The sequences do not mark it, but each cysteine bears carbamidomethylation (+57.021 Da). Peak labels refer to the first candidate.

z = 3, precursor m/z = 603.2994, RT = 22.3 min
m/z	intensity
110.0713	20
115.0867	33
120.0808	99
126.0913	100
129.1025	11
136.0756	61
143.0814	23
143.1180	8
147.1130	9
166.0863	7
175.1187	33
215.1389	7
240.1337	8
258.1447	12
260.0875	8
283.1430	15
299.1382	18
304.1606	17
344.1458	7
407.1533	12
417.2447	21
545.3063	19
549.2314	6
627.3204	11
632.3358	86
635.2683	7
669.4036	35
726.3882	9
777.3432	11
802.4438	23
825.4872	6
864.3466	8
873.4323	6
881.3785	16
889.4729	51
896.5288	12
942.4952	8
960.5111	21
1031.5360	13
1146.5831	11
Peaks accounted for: y(1) at 175.1187; y(2) at 304.1606; y(3) at 417.2447; y(4) at 545.3063; y(5) at 632.3358; y(6) at 802.4438; y(7) at 889.4729; y(8) at 960.5111; y(9) at 1031.5360; y(10) at 1146.5831; b(2) at 143.0814; b(6) at 549.2314; b(8) at 777.3432; y(8)-H2O at 942.4952; a(2) at 115.0867; int SK[+42.0106]-H2O at 240.1337; int SK[+42.0106] at 258.1447; int GSD at 260.0875; int DLD at 344.1458; int FGSD at 407.1533; immonium F at 120.0808; immonium K(ac)-NH3 at 126.0913; immonium K(ac) at 143.1180
Best hit: AAFGSDLDAASK[+42.0106]SQLER - 0.99
Mods: acetylation on K12
Formula: C76H122N22O29
Monoisotopic mass: 1806.8748 Da
Mass error: +0.9 ppm
Cleavages seen: 12 of 16
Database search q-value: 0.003
Protein's organism: Streptomyces coelicolor
Measured neutral mass: 1806.876 Da

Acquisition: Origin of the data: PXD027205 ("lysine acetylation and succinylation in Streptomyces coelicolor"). The sample was sourced from Streptomyces coelicolor. Digestion was done with trypsin. Instrument: Q Exactive HF-X, HCD.